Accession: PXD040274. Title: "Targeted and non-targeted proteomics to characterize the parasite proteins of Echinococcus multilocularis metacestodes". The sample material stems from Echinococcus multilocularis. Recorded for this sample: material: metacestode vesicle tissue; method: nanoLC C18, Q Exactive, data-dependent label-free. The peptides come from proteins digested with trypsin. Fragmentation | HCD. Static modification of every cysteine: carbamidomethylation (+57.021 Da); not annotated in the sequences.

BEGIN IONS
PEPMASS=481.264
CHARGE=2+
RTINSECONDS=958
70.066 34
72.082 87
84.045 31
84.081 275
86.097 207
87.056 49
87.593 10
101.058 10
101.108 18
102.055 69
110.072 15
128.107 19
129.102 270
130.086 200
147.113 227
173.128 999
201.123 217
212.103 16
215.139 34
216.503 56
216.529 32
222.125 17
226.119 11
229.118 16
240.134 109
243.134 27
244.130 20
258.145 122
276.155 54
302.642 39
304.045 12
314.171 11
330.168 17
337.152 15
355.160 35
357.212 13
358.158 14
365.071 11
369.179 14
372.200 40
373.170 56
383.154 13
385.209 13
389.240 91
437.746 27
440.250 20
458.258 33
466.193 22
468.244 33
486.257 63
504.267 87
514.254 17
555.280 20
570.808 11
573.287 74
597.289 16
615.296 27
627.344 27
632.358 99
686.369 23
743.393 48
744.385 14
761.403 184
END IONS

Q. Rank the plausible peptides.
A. SLEKDIEK (0.99)

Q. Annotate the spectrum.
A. a2 173.13, imm. K-NH3 84.08, y1-H2O 129.10, y1 147.11, b2 201.12, imm. L/I 86.10, y1-NH3 130.09, y6 761.40, y2-H2O 258.15, y5 632.36, y3 389.24, y4 504.27, b5 573.29, imm. E 102.06, y4-H2O 486.26, internal EKD 373.17, y2 276.16, y6-H2O 743.39, y6-H2O 2+ 372.20, internal EKD-H2O 355.16, internal LE-CO 215.14, b4 458.26, imm. E-H2O 84.05, internal LE 243.13, y7 2+ 437.75, b6 686.37, internal KD 244.13, b4-H2O 440.25, b5-H2O 555.28, imm. K 101.11, b3 330.17, internal DI 229.12, internal DIE 358.16, internal KDI 357.21

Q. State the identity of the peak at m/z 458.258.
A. The annotation at m/z 458.258 is b4, which stands for the first 4 residues (SLEK), charge 1+.

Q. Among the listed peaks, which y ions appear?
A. y1, y2, y3, y4, y5, y6 and y7.

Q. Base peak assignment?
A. The peak at m/z 173.128 comes from a2, that is, the first 2 residues (SL), charge 1+, minus CO.